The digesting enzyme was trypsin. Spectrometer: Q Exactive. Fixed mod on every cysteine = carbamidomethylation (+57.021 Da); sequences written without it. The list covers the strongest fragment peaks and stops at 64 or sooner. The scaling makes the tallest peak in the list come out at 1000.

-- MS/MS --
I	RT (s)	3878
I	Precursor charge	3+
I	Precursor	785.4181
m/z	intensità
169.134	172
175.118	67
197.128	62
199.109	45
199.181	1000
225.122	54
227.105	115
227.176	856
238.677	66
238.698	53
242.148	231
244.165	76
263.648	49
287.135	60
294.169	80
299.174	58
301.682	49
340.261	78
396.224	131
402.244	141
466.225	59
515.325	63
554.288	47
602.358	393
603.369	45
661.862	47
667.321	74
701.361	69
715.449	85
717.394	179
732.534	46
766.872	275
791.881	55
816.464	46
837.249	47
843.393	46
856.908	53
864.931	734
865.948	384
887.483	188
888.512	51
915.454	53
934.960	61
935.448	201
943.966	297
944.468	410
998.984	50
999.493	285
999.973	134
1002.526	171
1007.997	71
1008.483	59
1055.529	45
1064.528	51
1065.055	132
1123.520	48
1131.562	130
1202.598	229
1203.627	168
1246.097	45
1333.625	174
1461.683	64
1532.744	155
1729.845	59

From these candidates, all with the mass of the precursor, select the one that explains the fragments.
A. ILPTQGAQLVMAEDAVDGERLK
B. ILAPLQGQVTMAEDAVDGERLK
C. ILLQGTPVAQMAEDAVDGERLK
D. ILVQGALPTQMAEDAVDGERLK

ILLQGTPVAQMAEDAVDGERLK, labeled C.

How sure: confident
Peaks accounted for:
199.181  a2
227.176  b2
864.931  y16(2+)
944.468  y18(2+) 13C
602.358  y5
943.966  y18(2+)
999.493  y19-NH3(2+)
766.872  y14(2+)
242.148  int. LQ
1202.598  y11
935.448  y18-NH3(2+)
887.483  y8
717.394  y6
1333.625  y12
169.134  int. PV-CO
1002.526  y9
1532.744  y14
396.224  int. PVAQ
1131.562  y10
340.261  b3
667.321  y12(2+)
1007.997  y19(2+)
1461.683  y13
197.128  int. PV
934.960  y18-H2O(2+)
287.135  int. QGT
915.454  y17(2+)
1064.528  y20(2+)
998.984  y19-H2O(2+)
301.682  y5(2+)
816.464  y7
1055.529  y20-H2O(2+)
199.109  int. TP